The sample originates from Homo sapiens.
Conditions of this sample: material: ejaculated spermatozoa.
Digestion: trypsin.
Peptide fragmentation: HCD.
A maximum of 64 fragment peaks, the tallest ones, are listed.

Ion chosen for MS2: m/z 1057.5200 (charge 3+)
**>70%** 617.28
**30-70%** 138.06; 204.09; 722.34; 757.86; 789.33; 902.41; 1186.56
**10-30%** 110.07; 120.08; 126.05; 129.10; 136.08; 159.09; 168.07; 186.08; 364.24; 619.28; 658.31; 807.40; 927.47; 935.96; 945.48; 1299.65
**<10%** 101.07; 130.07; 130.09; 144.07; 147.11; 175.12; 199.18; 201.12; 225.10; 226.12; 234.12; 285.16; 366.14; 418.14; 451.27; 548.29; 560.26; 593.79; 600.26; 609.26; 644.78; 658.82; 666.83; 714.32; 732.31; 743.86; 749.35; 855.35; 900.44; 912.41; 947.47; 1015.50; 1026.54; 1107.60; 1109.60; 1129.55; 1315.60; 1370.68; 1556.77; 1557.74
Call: LLHSPHQNVC[+57.0215]EQAVWALGNIIGDGPQC[+57.0215]R via the M+1 peak (strong)
Mods: carbamidomethylation on C10 and carbamidomethylation on C27
Molecular formula: C136H213N43O41S2
Cleavages seen: 19 of 27
Source protein: Importin subunit alpha-3 (KPNA4, O00629)
Taxon: Homo sapiens
Ion assignments: 617.28 = y5 | 757.86 = b13++ | 1186.56 = b10 | 722.34 = b12++ | 789.33 = y7 | 902.41 = y8 | 807.40 = b14++ | 364.24 = b3 | 110.07 = imm(H) | 935.96 = b16++ | 1299.65 = y12 | 658.31 = b11++ | 927.47 = b8 | 159.09 = imm(W) | 560.26 = y4 | 1370.68 = y13 | 1026.54 = b9 | 1015.50 = y9 | 900.44 = b15++ | 1129.55 = y10 | 175.12 = y1 | 1556.77 = y14 | 600.26 = y5-NH3 | 101.07 = imm(Q) | 418.14 = internal-C[+57.0215]EQ | 749.35 = b13-NH3++ | 226.12 = internal-PQ | 451.27 = b4 | 593.79 = b10++ | 199.18 = a2 | 732.31 = y6 | 285.16 = internal-LGN | 1315.60 = b11 | 225.10 = internal-HS